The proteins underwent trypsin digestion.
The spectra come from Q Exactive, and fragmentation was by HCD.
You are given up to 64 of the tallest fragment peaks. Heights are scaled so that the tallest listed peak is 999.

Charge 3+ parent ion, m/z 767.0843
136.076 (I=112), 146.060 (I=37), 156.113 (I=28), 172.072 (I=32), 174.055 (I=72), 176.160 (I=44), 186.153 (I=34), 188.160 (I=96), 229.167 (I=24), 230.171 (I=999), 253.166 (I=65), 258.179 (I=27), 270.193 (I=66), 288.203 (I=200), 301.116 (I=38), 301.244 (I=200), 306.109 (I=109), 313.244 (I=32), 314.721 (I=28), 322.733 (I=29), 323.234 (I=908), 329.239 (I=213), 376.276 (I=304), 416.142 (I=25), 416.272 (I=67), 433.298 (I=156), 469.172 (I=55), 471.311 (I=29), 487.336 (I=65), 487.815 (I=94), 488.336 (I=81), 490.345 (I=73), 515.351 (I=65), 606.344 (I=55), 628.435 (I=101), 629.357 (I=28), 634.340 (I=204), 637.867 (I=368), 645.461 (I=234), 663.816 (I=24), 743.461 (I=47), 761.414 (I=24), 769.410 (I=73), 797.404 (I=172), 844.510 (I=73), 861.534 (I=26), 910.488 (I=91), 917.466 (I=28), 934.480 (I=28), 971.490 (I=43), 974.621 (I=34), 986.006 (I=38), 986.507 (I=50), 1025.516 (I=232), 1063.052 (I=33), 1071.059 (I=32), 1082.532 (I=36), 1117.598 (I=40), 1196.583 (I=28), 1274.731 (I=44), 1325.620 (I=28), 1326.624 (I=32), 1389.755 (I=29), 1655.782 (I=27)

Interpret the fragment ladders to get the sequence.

Taking the precursor at m/z 767.0843 with its charge of 3+, we get a neutral mass of 2298.231 Da.

y series (read from the C-terminus; start 19.018, water plus a proton):
y1 376.276: +357.258 = K(+229.16)
y3 645.461: +269.185 = maybe L/I + R; order not shown
y5 861.534: +216.073 = maybe D + T, or E + S; order not shown
y6 974.621: +113.087 = L/I
y? 1274.731: +300.110 = maybe H + Y, or N + W; order not shown
y? 1389.755: +115.024 = D
Interval from the last y ion to the full peptide (MH+): 909.48 = an unresolved gap

Stepping through the b ions from the N-terminus, beginning from a proton (1.007):
b1 329.239: +328.232 = V with the terminal +229.16
b2 416.272: +87.033 = S
b? 634.340: +218.068 = maybe A + M(+15.99), or M + S; order not shown
b? 797.404: +163.064 = Y
b? 910.488: +113.084 = L/I
b? 1025.516: +115.028 = D
b? 1082.532: +57.016 = G
b? 1196.583: +114.051 = N
b? 1325.620: +129.037 = E

Combined: [TMT6plex]-VS<gap 218.068>YLDGNEL<gap 216.073><gap 269.185>K[TMT6plex]. These steps give only the mass of each gap. Mass does not tell L from I, so L stands for either.

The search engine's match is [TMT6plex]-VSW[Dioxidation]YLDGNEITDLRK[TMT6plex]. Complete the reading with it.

218.068: W[Dioxidation], 218.069 by calculation
216.073: TD, 216.075 by calculation
269.185: LR, 269.185 by calculation
The whole peptide comes to 2298.226 Da, against 2298.231 measured.

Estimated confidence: fairly confident
Assigned peaks:
136.076 → imm. Y
172.072 → GN internal
230.171 → whole tag
258.179 → y(2)-NH3++
270.193 → LR internal
301.116 → GNE internal
301.244 → a(1)+
306.109 → SW[Dioxidation] internal
314.721 → y(3)-NH3++
323.234 → y(3)++
329.239 → b(1)+
376.276 → y(1)+
416.142 → DGNE internal
416.272 → b(2)+
469.172 → SW[Dioxidation]Y internal
487.815 → y(6)++
515.351 → y(2)-NH3+
606.344 → a(3)+
628.435 → y(3)-NH3+
629.357 → y(9)-NH3++
634.340 → b(3)+
637.867 → y(9)++
645.461 → y(3)+
743.461 → y(4)-NH3+
761.414 → parent-NH3+++
769.410 → a(4)+
797.404 → b(4)+
844.510 → y(5)-NH3+
861.534 → y(5)+
910.488 → b(5)+
974.621 → y(6)+
986.006 → y(14)++
986.507 → y(14)++ M+1
1025.516 → b(6)+
1082.532 → b(7)+
1196.583 → b(8)+
1274.731 → y(9)+
1325.620 → b(9)+
1326.624 → b(9)+ M+1
1389.755 → y(10)+